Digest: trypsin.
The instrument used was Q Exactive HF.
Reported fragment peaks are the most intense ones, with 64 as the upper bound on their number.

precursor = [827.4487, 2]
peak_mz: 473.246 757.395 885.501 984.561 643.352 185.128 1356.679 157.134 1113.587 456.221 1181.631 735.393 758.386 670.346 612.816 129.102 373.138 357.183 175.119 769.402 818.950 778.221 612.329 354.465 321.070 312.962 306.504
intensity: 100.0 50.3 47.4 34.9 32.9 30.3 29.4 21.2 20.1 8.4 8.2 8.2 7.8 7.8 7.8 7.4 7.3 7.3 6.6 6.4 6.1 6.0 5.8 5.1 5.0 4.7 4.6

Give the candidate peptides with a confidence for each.
* ALIDQEVKNGIPSNR [0.99]

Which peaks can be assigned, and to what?
175.12 = y1; 473.25 = y4; 643.35 = y6; 757.40 = y7; 885.50 = y8; 984.56 = y9; 1113.59 = y10; 1356.68 = y12; 735.39 = y13 2+; 185.13 = b2; 670.35 = b6; 769.40 = b7; 1181.63 = b11; 456.22 = y4-NH3; 612.33 = y11-H2O 2+; 612.82 = y11-NH3 2+; 157.13 = a2; 818.95 = p-NH3 2+; 373.14 = int DQE

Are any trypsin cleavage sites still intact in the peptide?
1, namely after K8.

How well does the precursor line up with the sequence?
-1.0 ppm, based on a calculated m/z of 827.4496.